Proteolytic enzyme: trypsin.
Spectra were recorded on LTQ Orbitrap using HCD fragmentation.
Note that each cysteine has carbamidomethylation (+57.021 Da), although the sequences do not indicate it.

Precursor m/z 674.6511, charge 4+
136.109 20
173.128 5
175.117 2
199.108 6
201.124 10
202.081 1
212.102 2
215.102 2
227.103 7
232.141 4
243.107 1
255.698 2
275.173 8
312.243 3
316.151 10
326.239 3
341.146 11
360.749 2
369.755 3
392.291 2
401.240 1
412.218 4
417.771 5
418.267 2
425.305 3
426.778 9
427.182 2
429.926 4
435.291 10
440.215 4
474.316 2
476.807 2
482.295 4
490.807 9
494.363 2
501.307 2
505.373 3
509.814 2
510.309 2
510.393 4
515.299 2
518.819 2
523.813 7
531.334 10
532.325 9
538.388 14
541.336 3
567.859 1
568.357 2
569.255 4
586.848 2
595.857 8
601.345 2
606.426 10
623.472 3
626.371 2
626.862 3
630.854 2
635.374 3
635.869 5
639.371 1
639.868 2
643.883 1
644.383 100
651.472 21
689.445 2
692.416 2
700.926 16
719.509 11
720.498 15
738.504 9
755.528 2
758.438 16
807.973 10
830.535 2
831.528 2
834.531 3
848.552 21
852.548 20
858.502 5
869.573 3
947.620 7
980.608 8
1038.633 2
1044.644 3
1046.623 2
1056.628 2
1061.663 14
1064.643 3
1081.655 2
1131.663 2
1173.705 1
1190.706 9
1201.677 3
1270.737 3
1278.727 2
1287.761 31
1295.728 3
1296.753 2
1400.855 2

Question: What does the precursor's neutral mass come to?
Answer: The value is 2694.575 Da, the product of (m/z − 1.00728) and 4.

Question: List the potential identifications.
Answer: (me2+4)-MK(me2+4)TILSNQTVDIPENVEITLK(me2+4)GR
Chance of being right: 0.90

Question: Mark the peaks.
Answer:
136.109  a1
173.128  int LS-CO
175.117  y1
199.108  int PE-CO
201.124  int LS
202.081  int SN
215.102  int VD
227.103  int PE
232.141  y2
243.107  int NQ
316.151  int TVD
326.239  b5++
341.146  int PEN
360.749  b6-H2O++
369.755  b6++
392.291  y3
417.771  b7-H2O++
418.267  b7-NH3++
425.305  b3
426.778  b7++
429.926  y11+++
440.215  int PENV
474.316  y8++
482.295  b8-NH3++
490.807  b8++
505.373  y4
510.393  a4
531.334  y9++
532.325  b9-H2O++
538.388  b4
541.336  b9++
569.255  int PENVE
586.848  y10-H2O++
595.857  y10++
606.426  y5
635.374  y11-H2O++
635.869  y11-NH3++
639.371  b11-H2O++
639.868  b11-NH3++
644.383  y11++
651.472  b5
692.416  y12-NH3++
700.926  y12++
719.509  y6
720.498  b6-H2O
738.504  b6
758.438  y13++
807.973  y14++
830.535  y7-H2O
831.528  y7-NH3
834.531  b7-H2O
848.552  y7
852.548  b7
858.502  y15++
947.620  y8
980.608  b8
1044.644  y9-NH3
1061.663  y9
1081.655  b9
1190.706  y10
1270.737  y11-NH3
1278.727  b11-NH3
1287.761  y11
1400.855  y12